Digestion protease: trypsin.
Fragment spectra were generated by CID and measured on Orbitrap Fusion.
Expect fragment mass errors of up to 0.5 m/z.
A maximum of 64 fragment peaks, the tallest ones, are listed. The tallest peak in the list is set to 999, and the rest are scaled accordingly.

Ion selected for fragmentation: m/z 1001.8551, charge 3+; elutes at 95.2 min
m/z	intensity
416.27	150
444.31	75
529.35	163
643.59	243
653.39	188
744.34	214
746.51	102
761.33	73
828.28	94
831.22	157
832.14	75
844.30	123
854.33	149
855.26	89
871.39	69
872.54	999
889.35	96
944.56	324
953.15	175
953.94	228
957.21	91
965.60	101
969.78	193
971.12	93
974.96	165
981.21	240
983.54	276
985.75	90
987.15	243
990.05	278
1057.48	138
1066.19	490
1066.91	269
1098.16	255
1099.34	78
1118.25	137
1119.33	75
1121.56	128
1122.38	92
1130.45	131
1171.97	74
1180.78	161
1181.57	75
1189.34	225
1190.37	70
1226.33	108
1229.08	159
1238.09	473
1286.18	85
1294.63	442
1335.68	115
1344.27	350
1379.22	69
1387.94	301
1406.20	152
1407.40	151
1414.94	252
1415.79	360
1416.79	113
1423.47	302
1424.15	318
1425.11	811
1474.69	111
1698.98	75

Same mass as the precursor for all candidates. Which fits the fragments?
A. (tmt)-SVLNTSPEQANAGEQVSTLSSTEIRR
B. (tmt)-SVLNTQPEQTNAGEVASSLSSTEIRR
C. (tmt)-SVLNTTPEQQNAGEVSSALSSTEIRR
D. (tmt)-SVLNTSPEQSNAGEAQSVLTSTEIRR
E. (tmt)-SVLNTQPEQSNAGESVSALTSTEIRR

Candidate B. The matched b and y ions number 14 for A, 22 for B, 16 for C, 14 for D and 19 for E.

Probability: 0.99
What each peak is:
mz,ion
872.54,b6
1066.19,y20^2
1238.09,y23^2
1294.63,y24^2
1344.27,y25^2
944.56,y8-NH3 or y18-H2O^2
643.59,b4
953.94,y18^2
744.34,b5 or y6-NH3
969.78,b7 or b17-H2O^2
653.39,y12^2
529.35,b3
1406.20,b25-H2O^2
416.27,b2
1130.45,y21^2
746.51,y14^2
889.35,y17^2
444.31,y3
1698.98,b14
1171.97,y22-H2O^2
761.33,y6